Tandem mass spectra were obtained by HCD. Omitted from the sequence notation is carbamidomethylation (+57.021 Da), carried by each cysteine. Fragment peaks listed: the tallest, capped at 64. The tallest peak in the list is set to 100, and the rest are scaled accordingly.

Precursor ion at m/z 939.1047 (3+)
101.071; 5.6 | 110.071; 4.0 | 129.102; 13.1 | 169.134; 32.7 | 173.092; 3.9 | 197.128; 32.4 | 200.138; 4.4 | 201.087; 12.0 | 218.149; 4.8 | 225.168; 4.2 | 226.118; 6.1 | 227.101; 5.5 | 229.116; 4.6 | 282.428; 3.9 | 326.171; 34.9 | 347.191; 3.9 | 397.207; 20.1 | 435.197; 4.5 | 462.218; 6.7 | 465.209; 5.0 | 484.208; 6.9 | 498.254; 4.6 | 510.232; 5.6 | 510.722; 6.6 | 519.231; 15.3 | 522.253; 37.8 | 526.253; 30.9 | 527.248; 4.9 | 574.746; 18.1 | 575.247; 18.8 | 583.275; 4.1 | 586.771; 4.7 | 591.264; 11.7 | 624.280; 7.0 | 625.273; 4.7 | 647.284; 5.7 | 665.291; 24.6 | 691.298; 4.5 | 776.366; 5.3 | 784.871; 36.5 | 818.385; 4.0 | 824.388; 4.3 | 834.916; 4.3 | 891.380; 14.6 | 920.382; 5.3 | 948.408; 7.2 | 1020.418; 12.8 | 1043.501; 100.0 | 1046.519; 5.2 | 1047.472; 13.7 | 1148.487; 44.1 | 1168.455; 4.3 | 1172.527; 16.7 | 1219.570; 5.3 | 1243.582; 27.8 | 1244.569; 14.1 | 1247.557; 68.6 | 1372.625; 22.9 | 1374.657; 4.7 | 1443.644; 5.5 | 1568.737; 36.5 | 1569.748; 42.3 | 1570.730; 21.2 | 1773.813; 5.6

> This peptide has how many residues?
Number of residues: 25.

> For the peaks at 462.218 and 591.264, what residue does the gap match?
Gap: 129.046 | Match: glutamate (E) | Residue mass: 129.043

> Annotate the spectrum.
y9 1043.501; b11 1247.557; b10 1148.487; y14 iso1 1569.748; y9(2+) 522.253; y14(2+) 784.871; y14 1568.737; PVE internal 326.171; VP-CO internal 169.134; VP internal 197.128; PVEAE internal 526.253; y11 1243.582; b6 665.291; y12 1372.625; PVEA internal 397.207; b10(2+) iso1 575.247; b10(2+) 574.746; y10 1172.527; b8 891.380; b19-H2O(2+) 1047.472; y1-H2O 129.102; b9 1020.418; b2 201.087; y5 591.264; b11(2+) 624.280; y4 462.218; b9(2+) 510.722; PQ internal 226.118; b6-H2O 647.284; Imm-Q 101.071; EP internal 227.101; y14-NH3(2+) 776.366; y8-NH3(2+) 465.209; y2 218.149; y10(2+) 586.771; VE internal 229.116; b4 435.197; y2-H2O 200.138; PEEQV internal 583.275; y7 818.385; Imm-H 110.071; y3 347.191; a2 173.092

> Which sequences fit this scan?
AEPHTEPEEQVPVEAEPQNIEDEAK
Posterior probability: 99%
Alternative assignments: none

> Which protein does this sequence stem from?
Aspartyl/asparaginyl beta-hydroxylase (ASPH, Q12797), residues 124 to 148.